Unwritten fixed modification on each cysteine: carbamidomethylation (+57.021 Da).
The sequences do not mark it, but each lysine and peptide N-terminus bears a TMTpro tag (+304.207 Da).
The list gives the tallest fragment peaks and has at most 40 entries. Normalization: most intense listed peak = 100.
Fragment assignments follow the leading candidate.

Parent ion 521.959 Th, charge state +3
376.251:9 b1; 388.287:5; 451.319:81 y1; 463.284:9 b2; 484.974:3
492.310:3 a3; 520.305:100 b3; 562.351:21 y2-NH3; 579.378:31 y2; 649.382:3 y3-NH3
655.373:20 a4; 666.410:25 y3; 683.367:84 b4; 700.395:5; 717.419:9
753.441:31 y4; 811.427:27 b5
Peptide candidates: {"ASGYQSSQK": 0.99}
Elemental formula: C55[13C]14H112N14[15N]4O22
Calculated mass: 1562.8550 Da
Intensity explained: 95%
Bond coverage: 8 of 8
Protein match: Hepatoma-derived growth factor (HDGF, P51858)
Residues: 97-105
Taxon: Homo sapiens
Precursor neutral mass: 1562.855 Da
Order not fixed by the main ion series: none

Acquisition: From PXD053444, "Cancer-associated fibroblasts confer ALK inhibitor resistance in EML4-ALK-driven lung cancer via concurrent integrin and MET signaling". The sample comes from Homo sapiens. Sample details: run type: fraction series; extract: whole proteome (no phospho-enrichment); tmt channels: vehicle (DMSO) or ALK inhibitor (AL1), monoculture or coculture with fibroblasts, 4 replicates each; fraction: 15. Digestion enzyme: trypsin. Note that the instrument was Q Exactive.